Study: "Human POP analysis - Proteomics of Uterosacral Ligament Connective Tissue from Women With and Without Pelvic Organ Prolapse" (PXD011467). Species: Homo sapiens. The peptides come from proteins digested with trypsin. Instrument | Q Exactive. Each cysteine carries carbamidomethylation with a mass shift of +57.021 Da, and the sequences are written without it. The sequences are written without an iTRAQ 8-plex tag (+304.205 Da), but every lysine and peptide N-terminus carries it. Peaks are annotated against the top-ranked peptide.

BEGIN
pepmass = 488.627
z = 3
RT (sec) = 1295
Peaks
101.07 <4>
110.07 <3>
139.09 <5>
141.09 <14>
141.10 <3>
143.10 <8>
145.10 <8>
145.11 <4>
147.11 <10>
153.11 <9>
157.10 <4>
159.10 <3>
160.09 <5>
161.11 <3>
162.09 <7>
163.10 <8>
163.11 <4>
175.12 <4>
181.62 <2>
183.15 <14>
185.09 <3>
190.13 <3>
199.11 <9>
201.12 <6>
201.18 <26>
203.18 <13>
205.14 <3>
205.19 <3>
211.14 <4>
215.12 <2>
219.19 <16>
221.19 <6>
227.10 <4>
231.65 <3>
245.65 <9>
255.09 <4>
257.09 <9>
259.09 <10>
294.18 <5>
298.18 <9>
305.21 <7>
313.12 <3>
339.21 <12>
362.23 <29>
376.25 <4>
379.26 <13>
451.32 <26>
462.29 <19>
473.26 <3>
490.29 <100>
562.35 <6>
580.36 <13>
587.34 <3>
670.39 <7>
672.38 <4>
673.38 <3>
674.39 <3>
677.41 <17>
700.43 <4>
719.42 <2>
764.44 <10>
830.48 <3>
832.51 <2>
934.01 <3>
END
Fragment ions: y1 = 451.32 | y2 = 580.36 | y3 = 677.41 | y3^2 = 339.21 | y4 = 764.44 | b1 = 362.23 | b2 = 490.29 | b3 = 587.34 | b4 = 700.43 | y2-18 = 562.35 | b2-17 = 473.26 | a2 = 462.29 | SP-28 internal = 157.10 | PL-28 internal = 183.15 | SP internal = 185.09 | PE-28 internal = 199.11 | LS internal = 201.12 | PL internal = 211.14 | PE internal = 227.10 | PLS internal = 298.18 | immonium Q = 101.07 | tag ion = 305.21
Sequences that fit:
1. GQPLSPEK | very strong, 99%
Modified residues: only the fixed ones | Elemental formula: C51[13C]14H110N16[15N]2O19 | Explained intensity: 54% | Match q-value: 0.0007 | Protein: Immunoglobulin heavy constant mu (IGHM, P01871) | Location: 369-376 | Species: Homo sapiens | Measured neutral mass: 1462.859 Da